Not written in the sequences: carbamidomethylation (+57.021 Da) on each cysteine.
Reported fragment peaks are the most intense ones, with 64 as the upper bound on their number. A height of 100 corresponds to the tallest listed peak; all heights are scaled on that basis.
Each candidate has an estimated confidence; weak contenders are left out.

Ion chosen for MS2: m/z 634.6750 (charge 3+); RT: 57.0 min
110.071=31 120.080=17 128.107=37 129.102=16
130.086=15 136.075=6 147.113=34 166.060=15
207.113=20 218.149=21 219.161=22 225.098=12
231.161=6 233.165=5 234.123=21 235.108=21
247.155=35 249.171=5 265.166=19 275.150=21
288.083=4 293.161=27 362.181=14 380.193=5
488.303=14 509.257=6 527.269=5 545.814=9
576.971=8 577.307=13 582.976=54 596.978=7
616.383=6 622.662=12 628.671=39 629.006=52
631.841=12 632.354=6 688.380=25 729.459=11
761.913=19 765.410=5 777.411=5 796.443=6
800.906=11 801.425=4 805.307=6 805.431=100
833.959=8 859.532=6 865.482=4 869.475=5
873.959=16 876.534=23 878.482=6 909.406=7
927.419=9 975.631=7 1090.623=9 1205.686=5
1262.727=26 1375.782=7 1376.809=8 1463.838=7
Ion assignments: 110.071 = imm. H, 120.080 = imm. F, 128.107 = a1, 129.102 = y1-H2O, 130.086 = y1-NH3, 147.113 = y1, 207.113 = internal-SF-CO, 218.149 = y2, 225.098 = internal-HS, 235.108 = internal-SF, 265.166 = a2, 275.150 = b2-H2O, 288.083 = internal-GDD, 293.161 = b2, 362.181 = b3-H2O, 380.193 = b3, 488.303 = y8^2, 509.257 = b4-H2O, 545.814 = y9^2, 582.976 = y15^3, 616.383 = y5, 628.671 = prec-H2O^3, 629.006 = prec-NH3^3, 631.841 = y11^2, 688.380 = y12^2, 729.459 = y6, 761.913 = y13^2, 805.431 = y14^2, 873.959 = y15^2, 876.534 = y7, 909.406 = b8-H2O, 927.419 = b8, 1090.623 = y9
Shortlist:
#1 [+42.0106]-LHSFLGDDVFLRELAK, confident, 99%
Mods: acetylation on the N-terminus
Explained intensity: 71%
From protein: Glycogen phosphorylase, liver form (PYGL, P06737)
Species: Homo sapiens
Observed mass: 1901.003 Da
Residues whose order the peaks leave open: G6-D7, R12-L14

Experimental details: Sample origin: Homo sapiens. For digestion, trypsin was used. The peptide ions were fragmented by HCD.